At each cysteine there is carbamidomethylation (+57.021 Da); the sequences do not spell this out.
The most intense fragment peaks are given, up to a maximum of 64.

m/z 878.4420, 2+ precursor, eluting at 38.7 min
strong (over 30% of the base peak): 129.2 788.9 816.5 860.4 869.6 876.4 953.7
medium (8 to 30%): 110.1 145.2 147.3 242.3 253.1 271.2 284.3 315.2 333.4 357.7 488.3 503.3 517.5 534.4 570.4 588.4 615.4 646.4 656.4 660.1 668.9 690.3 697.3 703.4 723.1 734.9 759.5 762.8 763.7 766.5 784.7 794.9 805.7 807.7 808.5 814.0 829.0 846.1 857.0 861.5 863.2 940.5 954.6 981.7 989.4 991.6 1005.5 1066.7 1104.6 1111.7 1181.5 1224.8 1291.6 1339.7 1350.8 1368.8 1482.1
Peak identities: 869.6 parent-H2O++ | 953.7 y8+ | 816.5 y7+ | 129.2 y1-H2O+ | 690.3 b7+ | 954.6 y8+ isotope | 1066.7 y9+ | 759.5 y6+ | 1224.8 y11+ | 734.9 y13++ | 814.0 y15++ | 1339.7 y12+ | 940.5 b9+ | 646.4 y5+ | 517.5 y4+ | 1368.8 b13+ | 110.1 immonium H | 147.3 y1+
Candidate peptides: {"EGTEDSALHGIEELKK": "99%"}
Calculated mass: 1754.8687 Da
Source protein: Glucokinase regulatory protein (GCKR, Q14397)
Species: Homo sapiens
Order not fixed by the main ion series: G2-T3, S6-A7, L14-K15

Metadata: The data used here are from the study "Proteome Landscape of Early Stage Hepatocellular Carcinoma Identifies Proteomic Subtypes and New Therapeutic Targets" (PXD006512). Source organism: Homo sapiens. Digestion protease: trypsin. Acquired on Orbitrap Fusion with HCD. Fragment masses are of low resolution, good to about 0.5 m/z.